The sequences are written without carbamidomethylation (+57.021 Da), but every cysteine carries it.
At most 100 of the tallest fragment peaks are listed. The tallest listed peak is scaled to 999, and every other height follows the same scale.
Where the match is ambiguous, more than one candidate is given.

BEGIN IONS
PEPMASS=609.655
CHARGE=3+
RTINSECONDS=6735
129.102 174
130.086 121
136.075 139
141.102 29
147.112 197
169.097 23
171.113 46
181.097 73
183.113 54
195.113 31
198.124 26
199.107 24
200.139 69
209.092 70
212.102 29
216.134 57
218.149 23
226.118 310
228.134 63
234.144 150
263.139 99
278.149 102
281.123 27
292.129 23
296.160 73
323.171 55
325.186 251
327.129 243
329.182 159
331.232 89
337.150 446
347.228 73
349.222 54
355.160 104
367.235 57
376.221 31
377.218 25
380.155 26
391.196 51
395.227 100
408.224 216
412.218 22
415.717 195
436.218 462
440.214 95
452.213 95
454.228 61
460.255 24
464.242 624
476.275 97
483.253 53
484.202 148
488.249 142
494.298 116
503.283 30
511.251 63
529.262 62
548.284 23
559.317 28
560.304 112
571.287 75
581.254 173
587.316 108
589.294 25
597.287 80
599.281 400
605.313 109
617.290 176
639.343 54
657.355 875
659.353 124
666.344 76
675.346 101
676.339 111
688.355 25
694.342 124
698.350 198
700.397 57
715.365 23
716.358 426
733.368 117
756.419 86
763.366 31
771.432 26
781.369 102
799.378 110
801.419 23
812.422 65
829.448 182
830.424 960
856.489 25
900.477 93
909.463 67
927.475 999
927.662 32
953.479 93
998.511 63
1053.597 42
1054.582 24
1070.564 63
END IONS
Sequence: KKYFQDLLDAEESLK
Reliability: 85%
Modified residues: none
Molecular formula: C83H131N19O27
Calculated mass: 1825.9462 Da
Share of listed intensity explained: 7%
Cleavages seen: 5 of 14
Protein's organism: Mus musculus
Matched peaks:
  147.112 y1+
  129.102 b2++
  136.075 imm Y
  130.086 y1-NH3+
  605.313 y5+
  476.275 y4+
  347.228 y3+

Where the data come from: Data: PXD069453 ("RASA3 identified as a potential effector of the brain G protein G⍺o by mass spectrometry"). Sample species: Mus musculus. Sample conditions: material: whole brain lysate immunoprecipitate; treatment: anti-Gαo IP, GTPγS; dose: 100 µM nucleotide; extract: gel plug in-gel tryptic digest. Enzymatic digestion was performed using trypsin. The experiment used Q Exactive Plus as its mass spectrometer.